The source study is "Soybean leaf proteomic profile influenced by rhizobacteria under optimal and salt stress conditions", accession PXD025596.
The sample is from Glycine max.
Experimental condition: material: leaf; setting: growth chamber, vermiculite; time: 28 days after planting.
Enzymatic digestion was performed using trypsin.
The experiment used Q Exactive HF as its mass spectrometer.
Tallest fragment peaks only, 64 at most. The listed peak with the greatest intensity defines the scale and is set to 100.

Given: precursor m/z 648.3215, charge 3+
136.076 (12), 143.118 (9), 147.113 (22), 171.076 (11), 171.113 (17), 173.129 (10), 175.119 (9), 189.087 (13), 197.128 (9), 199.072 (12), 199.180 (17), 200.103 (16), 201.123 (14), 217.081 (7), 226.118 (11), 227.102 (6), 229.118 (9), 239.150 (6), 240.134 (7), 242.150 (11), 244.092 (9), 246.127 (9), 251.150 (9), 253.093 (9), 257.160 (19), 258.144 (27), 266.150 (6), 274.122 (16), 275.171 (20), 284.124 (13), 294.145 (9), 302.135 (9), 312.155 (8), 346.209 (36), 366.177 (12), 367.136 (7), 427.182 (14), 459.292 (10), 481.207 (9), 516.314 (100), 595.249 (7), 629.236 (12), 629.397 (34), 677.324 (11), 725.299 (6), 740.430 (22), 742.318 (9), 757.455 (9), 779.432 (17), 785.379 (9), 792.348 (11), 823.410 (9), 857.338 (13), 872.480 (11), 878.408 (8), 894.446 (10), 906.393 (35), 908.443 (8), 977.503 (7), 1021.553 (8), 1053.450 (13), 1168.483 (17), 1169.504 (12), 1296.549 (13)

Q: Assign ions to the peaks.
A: y1 (147.113), y2 (275.171), y3 (346.209), y4 (459.292), y5 (516.314), y6 (629.397), y7 (757.455), y8 (872.480), b2 (217.081), y2-H2O (257.160), y2-NH3 (258.144), y7-NH3 (740.430), b2-H2O (199.072), b3-H2O (312.155), b4-H2O (427.182), b6-H2O (677.324), b7-H2O (792.348), b8-H2O (906.393), b10-H2O (1168.483), b11-H2O (1296.549), a2 (189.087), int(IG-CO) (143.118), int(IG) (171.113), int(SI-CO) (173.129), int(AQ) (200.103), int(SI) (201.123), int(ID) (229.118), int(QI) (242.150), int(DQ) (244.092), int(LH) (251.150), int(HD) (253.093), int(DLH) (366.177), int(HDN) (367.136), int(DLHD) (481.207)

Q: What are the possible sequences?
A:
#1 ESIDLHDNFDQIGLAQK, firm, 99%

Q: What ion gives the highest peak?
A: Assignment for m/z 516.314: y5, i.e. the last 5 residues (GLAQK), charge 1+.

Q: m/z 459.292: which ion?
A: m/z 459.292 represents y4, namely the last 4 residues (LAQK), charge 1+.

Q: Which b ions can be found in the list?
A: b2.